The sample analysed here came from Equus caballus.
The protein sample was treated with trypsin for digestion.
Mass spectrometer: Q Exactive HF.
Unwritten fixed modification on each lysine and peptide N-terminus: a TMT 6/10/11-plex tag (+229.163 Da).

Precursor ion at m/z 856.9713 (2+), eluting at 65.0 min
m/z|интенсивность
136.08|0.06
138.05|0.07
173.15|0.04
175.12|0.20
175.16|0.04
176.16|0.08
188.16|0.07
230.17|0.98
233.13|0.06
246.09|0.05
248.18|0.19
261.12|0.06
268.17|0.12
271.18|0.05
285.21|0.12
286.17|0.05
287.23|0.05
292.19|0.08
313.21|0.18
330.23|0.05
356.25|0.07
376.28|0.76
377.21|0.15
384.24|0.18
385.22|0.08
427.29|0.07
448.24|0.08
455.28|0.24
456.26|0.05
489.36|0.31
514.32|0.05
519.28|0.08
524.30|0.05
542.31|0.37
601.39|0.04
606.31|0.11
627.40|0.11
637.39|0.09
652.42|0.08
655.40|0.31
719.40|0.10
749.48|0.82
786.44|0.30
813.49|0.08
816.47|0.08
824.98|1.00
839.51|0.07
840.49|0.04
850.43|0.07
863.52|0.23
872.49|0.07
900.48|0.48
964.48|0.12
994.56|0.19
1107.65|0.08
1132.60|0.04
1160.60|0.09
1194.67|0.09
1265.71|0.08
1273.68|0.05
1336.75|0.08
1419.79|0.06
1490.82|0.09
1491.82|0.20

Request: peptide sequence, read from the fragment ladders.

Converting the precursor at m/z 856.9713 (2+) to neutral mass gives 1711.928 Da.

With water plus a proton (19.018) as the starting point, the y ladder from the C-terminus reads:
y1 376.28: +357.26 = K(+229.16)
y2 489.36: +113.08 = L/I
y3 652.42: +163.06 = Y
y4 749.48: +97.06 = P
y5 863.52: +114.04 = N
y6 994.56: +131.04 = M
y7 1107.65: +113.09 = L/I
y8 1194.67: +87.02 = S
y9 1265.71: +71.04 = A
y10 1336.75: +71.04 = A
MH+ - last y ion: 376.19 = M(+15.99) with the terminal +229.16

From a start of one proton (1.007), the b ions read from the N-terminal end:
b1 377.21: +376.20 = M(+15.99) with the terminal +229.16
b2 448.24: +71.03 = A
b3 519.28: +71.04 = A
b4 606.31: +87.03 = S
b5 719.40: +113.09 = L/I
b6 850.43: +131.03 = M
b7 964.48: +114.05 = N

This spectrum was matched to M(ox)AASIMNPYIK, which has a computed mass of 1711.941 Da. Caveat: nothing in these steps tells L from I.

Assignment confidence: 99%
Ion assignments: 136.08 is imm(Y), 230.17 is intact tag, 376.28 is y1, 377.21 is b1, 384.24 is b2-CH4SO, 448.24 is b2, 455.28 is b3-CH4SO, 489.36 is y2, 519.28 is b3, 542.31 is b4-CH4SO, 606.31 is b4, 652.42 is y3, 655.40 is b5-CH4SO, 719.40 is b5, 749.48 is y4, 786.44 is b6-CH4SO, 824.98 is parent-CH4SO++, 850.43 is b6, 863.52 is y5, 900.48 is b7-CH4SO, 964.48 is b7, 994.56 is y6, 1107.65 is y7, 1160.60 is b9-CH4SO, 1194.67 is y8, 1265.71 is y9, 1273.68 is b10-CH4SO, 1336.75 is y10